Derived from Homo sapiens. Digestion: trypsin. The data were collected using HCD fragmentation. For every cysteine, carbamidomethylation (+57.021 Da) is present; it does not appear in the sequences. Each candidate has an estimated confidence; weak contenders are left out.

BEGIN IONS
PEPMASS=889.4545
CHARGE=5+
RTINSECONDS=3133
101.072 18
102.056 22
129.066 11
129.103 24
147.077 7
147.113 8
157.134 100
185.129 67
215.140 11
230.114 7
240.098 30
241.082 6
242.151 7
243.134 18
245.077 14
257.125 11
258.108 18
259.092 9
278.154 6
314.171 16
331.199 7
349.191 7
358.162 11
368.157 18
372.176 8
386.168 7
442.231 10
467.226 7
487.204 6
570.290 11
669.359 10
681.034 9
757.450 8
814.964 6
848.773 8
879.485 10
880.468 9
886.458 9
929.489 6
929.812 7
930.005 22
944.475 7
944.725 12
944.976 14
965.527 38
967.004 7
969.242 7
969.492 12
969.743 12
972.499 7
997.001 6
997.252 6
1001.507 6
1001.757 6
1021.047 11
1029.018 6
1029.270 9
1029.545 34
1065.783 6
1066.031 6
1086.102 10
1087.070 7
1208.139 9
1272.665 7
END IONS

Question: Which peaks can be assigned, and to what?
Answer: 157.134: a2; 185.129: b2; 965.527: y17 2+; 240.098: int(EQ-H2O); 129.103: y1-H2O; 930.005: y16 2+; 102.056: immonium E; 368.157: int(EQQ-H2O); 243.134: int(LE); 258.108: int(EQ); 101.072: immonium Q; 314.171: b3; 245.077: int(ED); 257.125: int(QQ); 570.290: b5; 215.140: int(LE-CO); 1021.047: y18-NH3 2+; 358.162: int(VEE); 1086.102: y19 2+; 442.231: b4; 879.485: y15 2+; 669.359: b6; 1208.139: y21 2+; 259.092: int(EE); 757.450: y13 2+; 147.113: y1; 848.773: y22 3+; 372.176: int(LEE); 230.114: int(TQ); 972.499: y25 3+; 386.168: int(EQQ); 242.151: int(QL); 1272.665: y22 2+; 349.191: y3; 487.204: int(ELED); 278.154: y2; 241.082: int(EE-H2O); 814.964: y14 2+; 929.489: y24 3+

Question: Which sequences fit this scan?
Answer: {"ALEQQVEEMKTQLEELEDELQATEDAKLRLEVNLQAMK": 0.99}

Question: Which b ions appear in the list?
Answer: b2, b3, b4, b5 and b6.

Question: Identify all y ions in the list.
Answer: y1, y2, y3, y13, y14, y15, y16, y17, y19, y21, y22, y24 and y25.

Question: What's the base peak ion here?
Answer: m/z: 157.134 | Ion: a2 | Description: the first 2 residues (AL), charge 1+, minus CO